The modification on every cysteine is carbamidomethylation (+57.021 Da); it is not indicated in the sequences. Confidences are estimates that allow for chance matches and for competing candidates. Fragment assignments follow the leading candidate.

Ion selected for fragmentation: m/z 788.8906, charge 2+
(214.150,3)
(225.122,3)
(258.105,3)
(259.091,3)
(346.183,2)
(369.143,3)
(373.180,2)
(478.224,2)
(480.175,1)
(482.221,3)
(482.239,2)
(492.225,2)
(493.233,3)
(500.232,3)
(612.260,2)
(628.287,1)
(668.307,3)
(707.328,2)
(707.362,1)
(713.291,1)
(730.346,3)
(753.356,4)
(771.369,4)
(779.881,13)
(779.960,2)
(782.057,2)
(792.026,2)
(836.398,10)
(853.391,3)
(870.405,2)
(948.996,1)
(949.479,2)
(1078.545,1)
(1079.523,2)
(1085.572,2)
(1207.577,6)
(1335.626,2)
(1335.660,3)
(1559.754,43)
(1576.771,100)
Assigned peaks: {"225.12": "b2-NH3", "482.22": "b4-NH3", "492.23": "y4", "500.23": "internal IQEE", "628.29": "b5", "668.31": "y11^2", "707.33": "b12-NH3^2", "707.36": "y6", "779.88": "precursor-H2O^2", "836.40": "y7", "853.39": "b7-NH3", "870.41": "b7", "949.48": "y8", "1078.55": "y9", "1207.58": "y10", "1335.63": "y11", "1576.77": "precursor"}
Peptide candidates:
- QIQEELESKEESK	99%
Modified residues: none
Elemental formula: C65H109N17O28
Calculated mass: 1575.7628 Da
Mass error: +2.4 ppm
Bond coverage: 7 of 12
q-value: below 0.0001
Protein: Phenylalanine--tRNA ligase alpha subunit (pheS, A5FLW1)
Position in protein: 72-84
Observed mass: 1575.767 Da
Residues the ladder does not order: Q1-I2, S8-K9, E10-K13

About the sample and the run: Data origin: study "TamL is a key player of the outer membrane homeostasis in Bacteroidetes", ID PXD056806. The sample was prepared from Flavobacterium johnsoniae. Sample details: medium: CYE medium. The peptides come from proteins digested with trypsin. MS used: timsTOF Pro.